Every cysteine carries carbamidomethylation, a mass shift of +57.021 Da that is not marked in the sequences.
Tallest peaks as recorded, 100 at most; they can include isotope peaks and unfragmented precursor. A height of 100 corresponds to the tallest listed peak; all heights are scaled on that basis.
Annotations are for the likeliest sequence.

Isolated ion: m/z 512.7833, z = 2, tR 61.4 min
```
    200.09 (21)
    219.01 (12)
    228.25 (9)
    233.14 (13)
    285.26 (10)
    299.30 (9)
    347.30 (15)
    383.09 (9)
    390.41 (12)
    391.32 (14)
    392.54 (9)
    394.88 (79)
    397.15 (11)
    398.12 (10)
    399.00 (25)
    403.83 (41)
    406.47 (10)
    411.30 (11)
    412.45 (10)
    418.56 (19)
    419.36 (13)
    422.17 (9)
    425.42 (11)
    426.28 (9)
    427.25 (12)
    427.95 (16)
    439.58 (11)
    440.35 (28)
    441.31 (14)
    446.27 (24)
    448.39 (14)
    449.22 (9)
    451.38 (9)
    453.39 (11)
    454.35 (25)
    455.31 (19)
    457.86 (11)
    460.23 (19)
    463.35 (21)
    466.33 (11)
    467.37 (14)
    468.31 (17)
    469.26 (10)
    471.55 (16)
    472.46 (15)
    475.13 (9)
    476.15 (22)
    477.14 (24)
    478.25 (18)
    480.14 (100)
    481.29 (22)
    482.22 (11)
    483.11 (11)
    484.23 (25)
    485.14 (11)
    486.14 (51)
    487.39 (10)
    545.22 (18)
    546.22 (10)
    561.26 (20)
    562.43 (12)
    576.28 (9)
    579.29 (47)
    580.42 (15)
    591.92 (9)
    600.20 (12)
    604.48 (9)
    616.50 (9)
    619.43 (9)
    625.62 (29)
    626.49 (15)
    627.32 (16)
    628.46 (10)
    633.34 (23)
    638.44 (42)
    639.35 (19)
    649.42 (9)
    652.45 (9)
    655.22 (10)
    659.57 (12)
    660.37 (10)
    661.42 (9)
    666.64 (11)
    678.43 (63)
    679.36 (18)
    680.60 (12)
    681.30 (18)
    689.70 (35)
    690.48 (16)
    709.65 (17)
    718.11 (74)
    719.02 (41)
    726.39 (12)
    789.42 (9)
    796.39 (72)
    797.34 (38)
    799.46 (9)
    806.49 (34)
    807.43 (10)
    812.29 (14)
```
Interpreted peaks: 383.09 [y(3) +LDK(+8)]; 480.14 [y(4) +P]; 579.29 [y(5) +V]; 678.43 [y(6) +V]; 806.49 [y(7) +Q]; 403.83 [y(7)++]; 219.01 [b(2) +SM]; 446.27 [b(4) +QV]; 545.22 [b(5) +V]; 481.29 [y(4) iso1]; 580.42 [y(5) iso1]; 679.36 [y(6) iso1]; 807.43 [y(7) iso1]
Suggested sequence: SMQVVPLDK(+8)
How sure: very strong, 99%
Modified residues: a heavy SILAC label on K9; Chemical formula: C38[13C]6H77N9[15N]2O14S; Monoisotopic mass: 1023.5514 Da; Mass error: +0.6 ppm; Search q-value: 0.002; Organism: Homo sapiens; Neutral mass: 1023.552 Da

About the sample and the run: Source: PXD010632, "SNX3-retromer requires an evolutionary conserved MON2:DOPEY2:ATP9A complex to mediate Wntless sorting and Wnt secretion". Species of origin: Homo sapiens. The sample: strain: RPE-1; material: cell lysate; extract: GFP nanotrap immunoprecipitation; silac channels: GFP (light), GFP-SNX3 (medium), GFP-SNX12 (heavy). The digestion used trypsin. Acquisition: CID on LTQ Orbitrap Velos. Expect fragment mass errors of up to 0.5 m/z.